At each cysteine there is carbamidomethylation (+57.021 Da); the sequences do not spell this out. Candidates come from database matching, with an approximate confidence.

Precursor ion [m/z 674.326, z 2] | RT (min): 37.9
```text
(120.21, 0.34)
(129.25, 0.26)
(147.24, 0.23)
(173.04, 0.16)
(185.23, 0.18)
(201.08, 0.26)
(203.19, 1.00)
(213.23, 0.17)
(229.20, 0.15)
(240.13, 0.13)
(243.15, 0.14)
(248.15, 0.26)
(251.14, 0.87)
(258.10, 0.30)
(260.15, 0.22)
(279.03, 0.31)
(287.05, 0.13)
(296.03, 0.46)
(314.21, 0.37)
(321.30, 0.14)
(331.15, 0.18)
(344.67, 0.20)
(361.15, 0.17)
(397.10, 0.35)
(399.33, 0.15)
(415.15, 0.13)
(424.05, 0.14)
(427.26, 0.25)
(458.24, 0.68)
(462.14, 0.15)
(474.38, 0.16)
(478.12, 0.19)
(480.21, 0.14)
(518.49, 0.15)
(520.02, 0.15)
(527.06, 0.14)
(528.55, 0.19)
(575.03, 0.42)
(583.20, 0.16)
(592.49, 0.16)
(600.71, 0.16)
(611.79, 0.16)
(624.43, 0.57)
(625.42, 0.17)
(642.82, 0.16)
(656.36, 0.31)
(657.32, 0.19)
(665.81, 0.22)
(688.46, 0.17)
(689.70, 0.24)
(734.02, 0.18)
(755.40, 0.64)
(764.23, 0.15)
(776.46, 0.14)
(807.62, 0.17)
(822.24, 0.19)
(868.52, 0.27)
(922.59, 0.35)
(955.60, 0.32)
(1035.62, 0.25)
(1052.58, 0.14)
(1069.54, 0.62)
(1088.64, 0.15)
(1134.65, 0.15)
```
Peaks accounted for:
- 147.24: y1
- 624.43: y5
- 755.40: y6
- 868.52: y7
- 955.60: y8
- 1069.54: y9
- 279.03: b2
- 480.21: b4
- 314.21: y3-H2O
- 1052.58: y9-NH3
- 462.14: b4-H2O
- 251.14: a2
- 625.42: y5 isotope
Likeliest peptide: FMNSIMYEGKK (firm, 99%)
PTMs: none | Backbone bonds with an ion: 6 of 10 | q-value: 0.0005 | Protein's organism: Methylorubrum extorquens | Measured neutral mass: 1346.637 Da | Order taken from the database: F1-M2, Y7-K10

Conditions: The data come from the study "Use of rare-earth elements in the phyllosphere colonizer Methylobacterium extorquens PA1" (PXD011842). Sampled organism(s): Methylorubrum extorquens PA1. Sample conditions: strain: PA1; material: bacterial cells. The peptides result from digestion with trypsin. Acquisition details: instrument Orbitrap Fusion, fragmentation HCD. Fragment tolerance: 0.5 m/z.